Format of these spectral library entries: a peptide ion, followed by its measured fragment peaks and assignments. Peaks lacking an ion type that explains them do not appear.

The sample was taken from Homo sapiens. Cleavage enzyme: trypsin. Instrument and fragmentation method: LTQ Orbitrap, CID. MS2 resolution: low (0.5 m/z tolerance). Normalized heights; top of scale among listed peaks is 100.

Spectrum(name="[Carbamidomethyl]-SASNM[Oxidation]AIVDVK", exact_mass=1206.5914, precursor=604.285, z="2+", peaks=[(992.66, 100, "y(9)"), (460.38, 49, "y(4)"), (361.41, 37, "y(3)"), (748.39, 35, "b(7)"), (644.56, 32, "y(6)"), (905.57, 31, "y(8)"), (847.45, 31, "b(8)"), (573.48, 26, "y(5)"), (246.31, 21, "y(2)"), (731.51, 20, "b(7)-NH3"), (962.59, 14, "b(9)"), (555.43, 12, "y(5)-H2O"), (1061.61, 11, "b(10)"), (730.48, 10, "b(7)-H2O"), (791.59, 10, "y(7)"), (944.47, 9, "b(9)-H2O"), (303.31, 8, "b(3)"), (635.37, 8, "b(6)"), (532.34, 8, "y(10)^2"), (819.52, 8, "a(8)"), (720.54, 7, "a(7)"), (1043.67, 6, "b(10)-H2O")])
P(correct): 0.85